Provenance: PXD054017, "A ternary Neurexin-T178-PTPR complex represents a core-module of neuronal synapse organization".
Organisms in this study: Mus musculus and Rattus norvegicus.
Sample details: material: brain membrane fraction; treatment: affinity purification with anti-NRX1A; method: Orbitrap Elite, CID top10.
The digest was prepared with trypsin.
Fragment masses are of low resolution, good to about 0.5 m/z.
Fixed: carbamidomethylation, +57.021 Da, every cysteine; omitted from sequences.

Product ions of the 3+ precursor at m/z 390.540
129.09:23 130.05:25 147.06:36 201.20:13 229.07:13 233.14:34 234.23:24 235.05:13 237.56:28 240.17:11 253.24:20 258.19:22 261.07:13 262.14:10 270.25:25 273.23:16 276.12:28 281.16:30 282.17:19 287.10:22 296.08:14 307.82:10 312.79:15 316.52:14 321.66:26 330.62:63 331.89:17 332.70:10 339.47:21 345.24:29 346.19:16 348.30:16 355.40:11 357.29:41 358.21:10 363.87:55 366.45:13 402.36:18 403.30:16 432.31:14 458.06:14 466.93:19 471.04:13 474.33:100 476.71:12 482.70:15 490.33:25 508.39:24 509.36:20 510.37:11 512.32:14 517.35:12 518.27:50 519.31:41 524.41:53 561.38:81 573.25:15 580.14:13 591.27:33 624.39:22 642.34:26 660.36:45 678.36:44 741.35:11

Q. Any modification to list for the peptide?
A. The answer is no.

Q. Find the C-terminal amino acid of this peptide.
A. Lysine, symbol K.

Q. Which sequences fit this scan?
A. EKYSTSVVEK
Probability: 99%

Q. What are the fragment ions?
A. y4 = 474.33, y5 = 561.38, y1 = 147.06, y5(2+) = 281.16, y2 = 276.12, b4 = 508.39, b2 = 258.19, y6(2+) = 331.89, b2-H2O = 240.17